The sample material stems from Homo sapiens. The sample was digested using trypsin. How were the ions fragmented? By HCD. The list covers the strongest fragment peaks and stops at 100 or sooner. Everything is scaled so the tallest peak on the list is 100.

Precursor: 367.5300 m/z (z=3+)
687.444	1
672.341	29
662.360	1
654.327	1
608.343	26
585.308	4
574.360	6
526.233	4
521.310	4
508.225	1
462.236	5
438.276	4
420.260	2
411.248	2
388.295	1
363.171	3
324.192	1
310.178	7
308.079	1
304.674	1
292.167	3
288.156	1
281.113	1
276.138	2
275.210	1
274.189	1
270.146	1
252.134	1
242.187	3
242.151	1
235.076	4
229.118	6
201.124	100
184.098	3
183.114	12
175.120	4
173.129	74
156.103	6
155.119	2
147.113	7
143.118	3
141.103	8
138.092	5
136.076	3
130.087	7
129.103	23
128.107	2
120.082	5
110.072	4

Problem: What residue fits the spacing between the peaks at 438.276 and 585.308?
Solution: Taking the difference yields 147.032, in agreement with methionine (M) with oxidation, residue mass 147.035.

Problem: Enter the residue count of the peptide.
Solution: 9 residues.

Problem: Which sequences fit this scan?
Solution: DLSLSM(ox)KYK
ID confidence: 90%

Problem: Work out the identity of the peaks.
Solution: 129.103 y_1-H2O | 130.087 y_1-NH3 | 136.076 Imm-Y | 147.113 y_1 | 201.124 a_2 | 229.118 b_2 | 235.076 internal-SM(ox) | 276.138 internal-M(ox)K | 288.156 a_3 | 292.167 y_2-H2O | 310.178 y_2 | 363.171 internal-SM(ox)K | 420.260 y_3-H2O | 438.276 y_3 | 521.310 y_4-CH4SO | 526.233 internal-SM(ox)KY | 585.308 y_4 | 608.343 y_5-CH4SO | 654.327 y_5-H2O | 672.341 y_5

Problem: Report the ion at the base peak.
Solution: Peak at m/z 201.124, assigned a_2: the first 2 residues (DL), charge 1+, minus CO.

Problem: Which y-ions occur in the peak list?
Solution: y1, y2, y3, y4 and y5.

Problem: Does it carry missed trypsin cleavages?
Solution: Missed cleavages: 1; C-terminal to K7.

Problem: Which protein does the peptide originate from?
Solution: WD repeat-containing protein 44 (WDR44, Q5JSH3), residues 773 to 781.